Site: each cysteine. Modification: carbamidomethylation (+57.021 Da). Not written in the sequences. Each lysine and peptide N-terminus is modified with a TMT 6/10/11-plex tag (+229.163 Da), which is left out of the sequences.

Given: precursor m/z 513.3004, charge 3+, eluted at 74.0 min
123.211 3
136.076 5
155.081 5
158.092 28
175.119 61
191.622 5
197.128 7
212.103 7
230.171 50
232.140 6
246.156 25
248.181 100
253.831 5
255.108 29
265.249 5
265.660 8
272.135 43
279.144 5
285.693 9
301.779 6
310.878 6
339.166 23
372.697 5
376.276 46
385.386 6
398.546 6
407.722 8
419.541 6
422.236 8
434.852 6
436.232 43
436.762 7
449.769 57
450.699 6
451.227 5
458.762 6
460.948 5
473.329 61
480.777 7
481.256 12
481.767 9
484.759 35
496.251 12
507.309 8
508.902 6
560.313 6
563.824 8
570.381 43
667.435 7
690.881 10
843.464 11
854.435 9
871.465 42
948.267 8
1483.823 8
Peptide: RNEGAGGPPPK - high
PTMs: only the fixed ones
Molecular formula: C61[13C]8H114N18[15N]2O19
Explained intensity: 39%
Protein: MICAL-like protein 2 (MICALL2, Q8IY33)
Organism: Homo sapiens
Order not shown by the fragments: R1-G6
Interpreted peaks: int GGP (212.103) | whole tag (230.171) | y3++ (285.693) | y1 (376.276) | b6++ (407.722) | b7++ (436.232) | y2 (473.329) | b8++ (484.759) | y3 (570.381) | y4 (667.435) | a7 (843.464) | b7-NH3 (854.435) | b7 (871.465)

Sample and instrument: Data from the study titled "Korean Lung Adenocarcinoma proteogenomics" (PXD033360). The sample material stems from Homo sapiens. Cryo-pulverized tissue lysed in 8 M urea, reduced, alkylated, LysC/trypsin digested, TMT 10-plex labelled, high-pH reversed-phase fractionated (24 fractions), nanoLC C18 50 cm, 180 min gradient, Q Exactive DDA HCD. Recorded for this sample: material: lung tissue; clinical group: never-smoker lung adenocarcinoma without EGFR or ALK alteration; extract: tryptic peptides, high-pH reversed-phase fraction, global proteome; fraction: 9. The digesting enzyme was trypsin. MS instrument: Q Exactive | fragmentation: HCD.